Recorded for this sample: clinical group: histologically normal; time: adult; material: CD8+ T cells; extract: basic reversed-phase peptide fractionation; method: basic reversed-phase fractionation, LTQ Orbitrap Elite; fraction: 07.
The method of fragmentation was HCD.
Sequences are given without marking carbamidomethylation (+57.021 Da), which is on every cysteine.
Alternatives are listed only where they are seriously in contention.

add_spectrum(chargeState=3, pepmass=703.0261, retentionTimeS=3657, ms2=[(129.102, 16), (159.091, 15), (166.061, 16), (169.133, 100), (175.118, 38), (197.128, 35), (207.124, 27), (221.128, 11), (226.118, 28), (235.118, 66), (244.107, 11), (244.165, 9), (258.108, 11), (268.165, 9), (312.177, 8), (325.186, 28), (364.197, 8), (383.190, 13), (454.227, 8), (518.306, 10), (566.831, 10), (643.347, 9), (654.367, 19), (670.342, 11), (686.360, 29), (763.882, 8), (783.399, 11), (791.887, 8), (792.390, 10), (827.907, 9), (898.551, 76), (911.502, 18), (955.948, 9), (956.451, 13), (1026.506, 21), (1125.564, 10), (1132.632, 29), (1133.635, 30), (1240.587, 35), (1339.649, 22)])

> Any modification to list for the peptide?
No modifications to list.

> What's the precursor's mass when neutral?
Taking the proton mass 1.00728 off the m/z and then multiplying by 3 gives 2106.056 Da.

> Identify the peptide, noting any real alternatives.
PVADAAGWVDVDKETLQHR
Confidence: 99%

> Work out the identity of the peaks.
a2 169.133 | y1 175.118 | b2 197.128 | y5 654.367 | y7 911.502 | imm W 159.091 | b4 383.190 | y11^2 670.342 | int ADA 258.108 | y6 783.399 | b3 268.165 | y2 312.177 | b5 454.227

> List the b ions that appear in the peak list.
b2, b3, b4 and b5.

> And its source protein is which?
Sulfide:quinone oxidoreductase, mitochondrial (SQOR, Q9Y6N5), residues 308 to 326.